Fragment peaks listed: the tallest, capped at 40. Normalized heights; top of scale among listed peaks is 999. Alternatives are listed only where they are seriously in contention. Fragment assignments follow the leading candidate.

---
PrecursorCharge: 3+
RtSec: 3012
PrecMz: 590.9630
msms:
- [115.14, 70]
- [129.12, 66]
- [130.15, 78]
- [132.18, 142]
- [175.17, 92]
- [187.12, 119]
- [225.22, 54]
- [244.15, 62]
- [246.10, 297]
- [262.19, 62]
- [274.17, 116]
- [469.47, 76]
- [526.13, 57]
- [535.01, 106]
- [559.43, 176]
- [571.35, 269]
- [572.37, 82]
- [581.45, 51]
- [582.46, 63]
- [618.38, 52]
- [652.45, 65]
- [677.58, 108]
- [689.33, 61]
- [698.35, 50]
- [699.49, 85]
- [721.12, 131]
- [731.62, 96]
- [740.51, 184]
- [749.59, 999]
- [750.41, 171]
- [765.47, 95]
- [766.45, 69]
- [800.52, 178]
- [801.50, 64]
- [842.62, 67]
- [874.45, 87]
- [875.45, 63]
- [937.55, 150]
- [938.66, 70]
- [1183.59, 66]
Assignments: 175.17 y1, 246.10 a2, 274.17 b2, 469.47 y7^2+, 535.01 y8^2+, 571.35 y4, 572.37 y4 13C, 677.58 y11^2+, 699.49 y5, 721.12 y12^2+, 740.51 y13-H2O^2+, 749.59 y13^2+, 800.52 y6, 801.50 y6 13C, 842.62 y14^2+, 937.55 y7, 938.66 y7 13C, 1183.59 y9
Best match: SWGSGLDMHTKPWIR
Estimated confidence: 0.99
Modifications: none | Molecular formula: C80H119N23O21S | Calculated monoisotopic mass: 1769.8672 Da | Mass error: +0.0 ppm | Bond coverage: 11 of 14 | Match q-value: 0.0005 | From protein: S-methylmethionine--homocysteine S-methyltransferase BHMT2 (BHMT2, Q9H2M3) | Location: 321-335 | Species: Homo sapiens | Order taken from the database: G5-L6, P12-I14

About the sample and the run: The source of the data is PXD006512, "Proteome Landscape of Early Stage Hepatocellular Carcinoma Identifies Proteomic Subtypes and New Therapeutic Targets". Taxonomy: Homo sapiens. The digestion used trypsin. These are HCD spectra acquired on Orbitrap Fusion. The fragment scans are low resolution (about ±0.5 m/z).